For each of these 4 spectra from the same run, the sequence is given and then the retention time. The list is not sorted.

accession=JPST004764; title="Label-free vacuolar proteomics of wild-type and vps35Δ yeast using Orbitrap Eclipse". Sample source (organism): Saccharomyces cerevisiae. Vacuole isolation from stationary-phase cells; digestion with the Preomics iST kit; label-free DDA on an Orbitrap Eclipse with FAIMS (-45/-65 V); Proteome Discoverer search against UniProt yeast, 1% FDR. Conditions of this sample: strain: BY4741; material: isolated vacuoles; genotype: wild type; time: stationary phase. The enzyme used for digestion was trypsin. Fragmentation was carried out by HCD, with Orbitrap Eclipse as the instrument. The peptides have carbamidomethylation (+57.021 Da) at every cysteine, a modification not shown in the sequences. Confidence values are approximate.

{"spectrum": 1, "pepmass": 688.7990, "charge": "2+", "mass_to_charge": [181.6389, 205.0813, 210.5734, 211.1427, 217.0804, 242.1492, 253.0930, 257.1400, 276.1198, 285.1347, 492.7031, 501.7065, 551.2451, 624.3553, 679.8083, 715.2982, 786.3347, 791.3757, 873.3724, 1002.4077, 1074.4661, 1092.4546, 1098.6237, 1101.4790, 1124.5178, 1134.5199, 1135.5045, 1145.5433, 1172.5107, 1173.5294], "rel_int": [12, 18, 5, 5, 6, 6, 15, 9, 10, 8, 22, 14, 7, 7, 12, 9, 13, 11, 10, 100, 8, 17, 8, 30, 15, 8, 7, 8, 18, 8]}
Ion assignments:
205.0813: y2 +AD
276.1198: y3 +A
715.2982: b6
786.3347: b7 +A
873.3724: b8 +S
1002.4077: b9 +E
501.7065: b9^2+
1101.4790: b10 +V
551.2451: b10^2+
1172.5107: b11 +A
492.7031: b9-H2O^2+
217.0804: SE internal
242.1492: VAA internal
Peptide: DRAEQDASEVAAD (0.99)
RT (min): 15.0

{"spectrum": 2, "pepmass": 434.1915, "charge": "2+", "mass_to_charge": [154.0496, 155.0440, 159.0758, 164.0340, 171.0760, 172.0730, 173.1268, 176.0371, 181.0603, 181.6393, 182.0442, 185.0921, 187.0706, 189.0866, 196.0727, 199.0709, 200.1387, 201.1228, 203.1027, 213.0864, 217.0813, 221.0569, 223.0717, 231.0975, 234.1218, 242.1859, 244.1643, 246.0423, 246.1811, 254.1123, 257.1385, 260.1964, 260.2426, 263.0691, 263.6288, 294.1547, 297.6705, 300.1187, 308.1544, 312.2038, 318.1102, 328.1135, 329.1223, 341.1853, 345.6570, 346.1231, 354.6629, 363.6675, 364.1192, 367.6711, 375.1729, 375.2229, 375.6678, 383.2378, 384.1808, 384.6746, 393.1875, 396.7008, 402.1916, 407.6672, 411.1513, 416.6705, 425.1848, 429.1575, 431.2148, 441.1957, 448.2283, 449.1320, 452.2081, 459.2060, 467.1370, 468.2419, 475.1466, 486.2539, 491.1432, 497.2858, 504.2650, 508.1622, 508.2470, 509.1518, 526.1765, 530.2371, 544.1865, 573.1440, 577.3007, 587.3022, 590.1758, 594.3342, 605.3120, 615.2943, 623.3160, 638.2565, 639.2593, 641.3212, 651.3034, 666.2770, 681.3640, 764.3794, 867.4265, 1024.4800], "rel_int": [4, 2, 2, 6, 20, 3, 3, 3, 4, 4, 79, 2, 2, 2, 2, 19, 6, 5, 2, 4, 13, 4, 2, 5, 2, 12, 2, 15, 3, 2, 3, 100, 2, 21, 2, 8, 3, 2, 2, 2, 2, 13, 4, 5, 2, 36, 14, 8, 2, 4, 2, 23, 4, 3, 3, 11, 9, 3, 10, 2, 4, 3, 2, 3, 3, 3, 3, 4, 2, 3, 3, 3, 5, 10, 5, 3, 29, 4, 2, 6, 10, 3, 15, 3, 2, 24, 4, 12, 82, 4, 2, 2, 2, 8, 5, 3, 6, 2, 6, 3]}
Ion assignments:
260.1964: y2 +LK
375.2229: y3 +D
504.2650: y4 +E
605.3120: y5 +T
263.0691: b2 +DM[Oxidation]
364.1192: b3 +T
242.1859: y2-H2O
486.2539: y4-H2O
587.3022: y5-H2O
294.1547: y5-H2O^2+
367.6711: y6-H2O^2+
199.0709: b2-CH4SO
300.1187: b3-CH4SO
429.1575: b4-CH4SO
475.1466: b4-H2O
544.1865: b5-CH4SO
590.1758: b5-H2O
402.1916: prec-CH4SO^2+
425.1848: prec-H2O^2+
328.1135: TED-H2O internal
346.1231: TED internal
459.2060: TEDL internal
Peptide: DM[Oxidation]TEDLK (0.95)
RT (min): 8.7

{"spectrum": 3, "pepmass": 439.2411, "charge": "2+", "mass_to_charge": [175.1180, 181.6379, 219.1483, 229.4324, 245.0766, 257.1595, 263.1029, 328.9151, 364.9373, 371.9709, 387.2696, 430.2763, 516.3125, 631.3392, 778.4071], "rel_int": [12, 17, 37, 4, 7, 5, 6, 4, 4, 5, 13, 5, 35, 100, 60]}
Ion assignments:
175.1180: y1 +R
387.2696: y3 +LV
516.3125: y4 +E
631.3392: y5 +D
778.4071: y6 +F
257.1595: y2-NH3
219.1483: a2
245.0766: DE internal
263.1029: FD internal
Peptide: VFDELVR (0.99)
RT (min): 32.0

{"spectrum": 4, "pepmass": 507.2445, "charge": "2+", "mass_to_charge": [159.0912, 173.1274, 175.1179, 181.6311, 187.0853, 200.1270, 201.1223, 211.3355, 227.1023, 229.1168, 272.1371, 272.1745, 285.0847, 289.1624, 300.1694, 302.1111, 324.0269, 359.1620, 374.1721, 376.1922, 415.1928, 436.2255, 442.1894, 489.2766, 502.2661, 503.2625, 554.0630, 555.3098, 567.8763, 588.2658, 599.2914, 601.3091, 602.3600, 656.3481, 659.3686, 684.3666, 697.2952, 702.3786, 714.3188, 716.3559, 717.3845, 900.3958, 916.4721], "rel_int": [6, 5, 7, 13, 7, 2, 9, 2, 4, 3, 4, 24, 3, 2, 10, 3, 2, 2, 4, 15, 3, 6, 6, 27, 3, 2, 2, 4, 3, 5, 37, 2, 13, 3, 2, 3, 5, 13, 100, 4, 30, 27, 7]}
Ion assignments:
175.1179: y1 +R
289.1624: y2 +N
436.2255: y3 +F
599.2914: y4 +Y
714.3188: y5 +D
900.3958: y6 +W
300.1694: b2 +LW
415.1928: b3 +D
272.1371: y2-NH3
697.2952: y5-NH3
442.1894: y6-NH3^2+
272.1745: a2
302.1111: WD internal
159.0912: immonium W
Peptide: LWDYFNR (0.99)
RT (min): 43.8